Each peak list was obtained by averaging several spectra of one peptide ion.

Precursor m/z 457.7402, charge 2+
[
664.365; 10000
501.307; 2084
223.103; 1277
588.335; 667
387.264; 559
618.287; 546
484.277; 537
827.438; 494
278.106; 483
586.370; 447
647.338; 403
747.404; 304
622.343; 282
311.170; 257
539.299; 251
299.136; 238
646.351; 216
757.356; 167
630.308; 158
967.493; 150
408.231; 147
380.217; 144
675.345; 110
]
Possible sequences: {"SYYNIVR": "99%"}
Mods: none; Elemental formula: C42H63N11O12; Calculated mass: 913.4658 Da; Intensity explained: 77%; Backbone bonds with an ion: 4 of 6; Stretches of unproven order: I5-R7
Fragment assignments: {"y3": 387.264, "y4": 501.307, "y5": 664.365, "y6": 827.438, "y4-NH3": 484.277, "y5-NH3": 647.338, "a2": 223.103}

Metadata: This sample is of Zea mays origin. Acquired with CID fragmentation.